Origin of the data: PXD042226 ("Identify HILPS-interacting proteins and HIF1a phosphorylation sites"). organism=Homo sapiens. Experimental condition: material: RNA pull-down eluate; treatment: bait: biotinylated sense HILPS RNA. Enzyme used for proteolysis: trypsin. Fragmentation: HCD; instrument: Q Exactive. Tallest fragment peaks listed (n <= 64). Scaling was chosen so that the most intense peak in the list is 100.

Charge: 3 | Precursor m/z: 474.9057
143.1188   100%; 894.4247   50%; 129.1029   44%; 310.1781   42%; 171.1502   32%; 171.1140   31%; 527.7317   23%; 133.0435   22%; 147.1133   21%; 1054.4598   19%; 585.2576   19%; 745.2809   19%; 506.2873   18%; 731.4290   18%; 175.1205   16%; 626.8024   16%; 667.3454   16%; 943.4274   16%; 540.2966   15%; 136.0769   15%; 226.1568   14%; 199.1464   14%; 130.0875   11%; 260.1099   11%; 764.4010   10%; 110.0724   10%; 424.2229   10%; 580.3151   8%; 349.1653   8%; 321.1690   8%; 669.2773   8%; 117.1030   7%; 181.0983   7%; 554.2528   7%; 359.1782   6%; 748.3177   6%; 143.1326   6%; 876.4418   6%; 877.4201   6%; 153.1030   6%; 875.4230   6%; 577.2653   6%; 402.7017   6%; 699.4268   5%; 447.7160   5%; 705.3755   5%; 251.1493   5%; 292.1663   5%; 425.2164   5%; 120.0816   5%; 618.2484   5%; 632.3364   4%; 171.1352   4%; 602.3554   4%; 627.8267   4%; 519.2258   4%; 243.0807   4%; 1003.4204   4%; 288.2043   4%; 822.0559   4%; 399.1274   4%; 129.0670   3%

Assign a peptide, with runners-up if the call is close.
AVVVC[+57.0215]PKDEDYK
Posterior probability: 0.99

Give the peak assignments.
143.12: a2 | 894.42: y7 | 129.10: y1-H2O | 310.18: y2 | 171.15: internal-VV-CO | 171.11: b2 | 527.73: y8^2 | 133.04: imm C(cam) | 147.11: y1 | 1054.46: y8 | 585.26: internal-PKDED | 626.80: y10^2 | 136.08: imm Y | 226.16: internal-PK | 199.15: internal-VV | 130.09: y1-NH3 | 260.11: internal-VC[+57.0215] | 669.28: y5 | 554.25: y4 | 359.18: internal-VVC[+57.0215] | 748.32: internal-PKDEDY | 153.10: b2-H2O | 577.27: y9^2 | 447.72: y7^2 | 292.17: y2-H2O

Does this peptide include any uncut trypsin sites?
Uncut after K7; total 1.

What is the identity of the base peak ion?
It is a2 at m/z 143.1188: the first 2 residues (AV), charge 1+, minus CO.

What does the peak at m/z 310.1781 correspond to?
Peak m/z 310.1781 -> y2: the last 2 residues (YK), charge 1+.

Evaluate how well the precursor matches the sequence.
The calculated m/z is 474.9026, so the error is +6.5 ppm.